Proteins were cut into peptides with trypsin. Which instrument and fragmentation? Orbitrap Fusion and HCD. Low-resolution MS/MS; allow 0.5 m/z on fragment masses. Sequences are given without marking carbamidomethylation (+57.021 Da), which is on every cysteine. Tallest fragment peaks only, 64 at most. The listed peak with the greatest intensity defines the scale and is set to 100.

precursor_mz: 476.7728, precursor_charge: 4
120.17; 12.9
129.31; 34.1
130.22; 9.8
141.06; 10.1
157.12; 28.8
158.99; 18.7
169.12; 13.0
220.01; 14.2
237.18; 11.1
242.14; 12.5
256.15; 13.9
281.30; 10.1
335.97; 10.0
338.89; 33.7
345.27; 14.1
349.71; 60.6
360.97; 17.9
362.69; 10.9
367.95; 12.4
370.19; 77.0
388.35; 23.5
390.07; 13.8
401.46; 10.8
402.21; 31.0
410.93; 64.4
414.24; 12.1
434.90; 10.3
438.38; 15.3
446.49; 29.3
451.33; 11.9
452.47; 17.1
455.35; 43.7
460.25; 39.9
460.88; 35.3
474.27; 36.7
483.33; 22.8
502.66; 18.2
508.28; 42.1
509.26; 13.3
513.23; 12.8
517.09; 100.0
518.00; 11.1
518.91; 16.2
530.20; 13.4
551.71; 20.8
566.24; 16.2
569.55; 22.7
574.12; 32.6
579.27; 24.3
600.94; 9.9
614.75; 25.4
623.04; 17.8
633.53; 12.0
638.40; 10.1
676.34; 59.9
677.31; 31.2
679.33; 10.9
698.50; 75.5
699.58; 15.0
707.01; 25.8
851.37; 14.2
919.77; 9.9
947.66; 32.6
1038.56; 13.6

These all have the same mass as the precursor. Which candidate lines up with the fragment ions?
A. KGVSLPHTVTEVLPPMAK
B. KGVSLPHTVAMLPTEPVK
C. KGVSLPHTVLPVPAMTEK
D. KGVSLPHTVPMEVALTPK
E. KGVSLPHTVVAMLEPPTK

KGVSLPHTVLPVPAMTEK, candidate C.

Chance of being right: 0.99
Interpreted peaks: b2-NH3 = 169.12 | y6(2+) = 338.89 | y7(2+) = 388.35 | b8(2+) = 410.93 | b9-H2O(2+) = 451.33 | b9(2+) = 460.25 | y13(3+) = 474.27 | y4 = 508.28 | y4 isotope = 509.26 | b10(2+) = 517.09 | y5 = 579.27 | b12(2+) = 614.75 | y6 = 676.34 | y6 isotope = 677.31